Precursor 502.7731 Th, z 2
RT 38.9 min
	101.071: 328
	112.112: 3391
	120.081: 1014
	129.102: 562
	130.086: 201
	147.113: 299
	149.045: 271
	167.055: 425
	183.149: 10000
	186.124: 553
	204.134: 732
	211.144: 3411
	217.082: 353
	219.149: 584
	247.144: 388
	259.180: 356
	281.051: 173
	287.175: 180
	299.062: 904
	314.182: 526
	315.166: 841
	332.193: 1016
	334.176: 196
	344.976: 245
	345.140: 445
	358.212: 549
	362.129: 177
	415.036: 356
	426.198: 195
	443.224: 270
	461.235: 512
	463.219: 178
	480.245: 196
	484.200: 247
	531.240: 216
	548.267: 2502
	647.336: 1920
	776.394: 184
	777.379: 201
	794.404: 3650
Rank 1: [+26.0157]-ALFVSEQGK [0.80]
Peak labels: {"101.07": "immonium Q", "120.08": "immonium F", "129.10": "y1-H2O", "130.09": "y1-NH3", "147.11": "y1", "183.15": "a2", "186.12": "y2-H2O", "204.13": "y2", "211.14": "b2", "217.08": "internal SE", "219.15": "internal FV-CO", "247.14": "internal FV", "314.18": "y3-H2O", "315.17": "y3-NH3", "332.19": "y3", "334.18": "internal FVS", "345.14": "internal SEQ", "358.21": "b3", "443.22": "y4-H2O", "461.24": "y4", "463.22": "internal FVSE", "531.24": "y5-NH3", "548.27": "y5", "647.34": "y6", "776.39": "y7-H2O", "777.38": "y7-NH3", "794.40": "y7"}

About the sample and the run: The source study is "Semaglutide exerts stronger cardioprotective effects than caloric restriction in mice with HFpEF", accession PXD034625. The sample originates from Mus musculus. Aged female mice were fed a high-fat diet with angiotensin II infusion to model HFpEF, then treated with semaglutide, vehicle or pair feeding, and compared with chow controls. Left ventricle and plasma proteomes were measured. Proteins from plasma digested with trypsin, peptides fractionated offline (Dionex Ultimate 3000), separated by Easy-nLC 1200 and measured on Orbitrap Exploris 480 or Q Exactive HF; DDA library runs, DIA for samples. Conditions of this sample: material: blood plasma. The digesting enzyme was trypsin. Fragmentation type: HCD.